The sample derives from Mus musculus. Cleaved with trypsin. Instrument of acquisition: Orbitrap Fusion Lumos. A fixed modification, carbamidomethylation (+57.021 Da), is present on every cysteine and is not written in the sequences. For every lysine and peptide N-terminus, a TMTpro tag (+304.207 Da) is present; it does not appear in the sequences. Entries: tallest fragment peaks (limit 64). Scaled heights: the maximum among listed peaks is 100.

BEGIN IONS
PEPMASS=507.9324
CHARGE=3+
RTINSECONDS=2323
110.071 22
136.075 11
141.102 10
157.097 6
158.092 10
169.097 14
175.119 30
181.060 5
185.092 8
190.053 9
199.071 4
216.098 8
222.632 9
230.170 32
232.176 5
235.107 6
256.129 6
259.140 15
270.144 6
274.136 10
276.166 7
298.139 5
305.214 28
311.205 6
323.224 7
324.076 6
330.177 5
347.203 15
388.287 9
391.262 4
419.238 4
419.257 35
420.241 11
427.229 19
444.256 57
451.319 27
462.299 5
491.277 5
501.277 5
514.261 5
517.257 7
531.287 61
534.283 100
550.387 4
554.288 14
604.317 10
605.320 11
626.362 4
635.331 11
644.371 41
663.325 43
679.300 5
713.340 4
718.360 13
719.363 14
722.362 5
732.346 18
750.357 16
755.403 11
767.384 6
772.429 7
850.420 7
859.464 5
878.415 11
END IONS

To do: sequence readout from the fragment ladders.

The precursor appears at m/z 507.9324 with charge 3+; its neutral mass is 1520.775 Da.

The y ladder begins at 19.018 (water plus a proton) and is read from the C-terminus:
y1 175.119: +156.101 = R
y2 276.166: +101.047 = T
y3 347.203: +71.037 = A
y4 444.256: +97.053 = P
y5 531.287: +87.031 = S
y6 644.371: +113.084 = L/I
y7 772.429: +128.058 = Q
y8 859.464: +87.035 = S
End of the y ladder to MH+: 662.32 = residues left unassigned

Series: b; read from: N-terminus; start: a proton (1.007):
b1 419.257: +418.250 = N with the terminal +304.21
b2 534.283: +115.026 = D
b3 663.325: +129.042 = E
b4 750.357: +87.032 = S
b5 878.415: +128.058 = Q

The match is the peptide NDESQLSPATR. Its calculated mass is 1520.776 Da. Telling L from I takes more than these masses.

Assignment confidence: 0.99
Annotated peaks:
ion	m/z
PA-CO internal	141.102
SP-CO internal	157.097
y1-NH3	158.092
PA internal	169.097
y1	175.119
SP internal	185.092
SQ internal	216.098
y4++	222.632
SPA internal	256.129
y2-NH3	259.140
PAT internal	270.144
y2	276.166
tag ion	305.214
y3-NH3	330.177
y3	347.203
a1	391.262
b1	419.257
y4-NH3	427.229
y4	444.256
y5-NH3	514.261
b2-NH3	517.257
y5	531.287
b2	534.283
y6-H2O	626.362
a3	635.331
y6	644.371
b3	663.325
a4	722.362
b4-H2O	732.346
b4	750.357
y7-NH3	755.403
y7	772.429
a5	850.420
y8	859.464
b5	878.415